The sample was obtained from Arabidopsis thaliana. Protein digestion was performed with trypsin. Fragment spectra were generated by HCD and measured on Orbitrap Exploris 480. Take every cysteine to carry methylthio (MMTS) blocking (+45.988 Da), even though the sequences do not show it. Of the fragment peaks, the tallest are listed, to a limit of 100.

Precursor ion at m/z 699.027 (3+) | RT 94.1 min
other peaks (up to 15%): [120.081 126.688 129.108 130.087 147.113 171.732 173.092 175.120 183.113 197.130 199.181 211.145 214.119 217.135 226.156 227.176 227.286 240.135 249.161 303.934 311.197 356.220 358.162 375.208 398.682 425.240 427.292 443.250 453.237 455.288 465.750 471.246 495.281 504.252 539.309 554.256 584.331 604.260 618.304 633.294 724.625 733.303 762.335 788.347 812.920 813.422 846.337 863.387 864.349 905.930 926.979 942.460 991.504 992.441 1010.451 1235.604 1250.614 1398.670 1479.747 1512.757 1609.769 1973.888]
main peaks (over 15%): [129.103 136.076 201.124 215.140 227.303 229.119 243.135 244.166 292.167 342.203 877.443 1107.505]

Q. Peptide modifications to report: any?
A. No, nothing to report.

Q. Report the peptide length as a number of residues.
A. 17 residues.

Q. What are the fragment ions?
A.
147.113 → y1 +K
244.166 → y2 +P
375.208 → y3 +M
504.252 → y4 +E
633.294 → y5 +E
762.335 → y6 +E
863.387 → y7 +T
1010.451 → y8 +F
1107.505 → y9 +P
554.256 → y9²⁺
1235.604 → y10 +K
618.304 → y10²⁺
1398.670 → y11 +Y
812.920 → y13²⁺ +LL
877.443 → y14²⁺ +E
926.979 → y15²⁺ +V
991.504 → y16²⁺ +E
243.135 → b2 +LE
342.203 → b3 +V
471.246 → b4 +E
584.331 → b5 +L
129.103 → y1-H2O
130.087 → y1-NH3
226.156 → y2-H2O
992.441 → y8-H2O
453.237 → b4-H2O
215.140 → a2
443.250 → a4
199.181 → int(LL-CO)
201.124 → int(EV-CO)
227.176 → int(LL)
229.119 → int(EV)
292.167 → int(YK)
356.220 → int(ELL)
358.162 → int(EVE)
455.288 → int(VELL)
604.260 → int(PFTEE)
733.303 → int(PFTEEE)
120.081 → imm F
136.076 → imm Y
813.422 → y13²⁺+i

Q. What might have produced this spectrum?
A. LEVELLYKPFTEEEMPK [confident]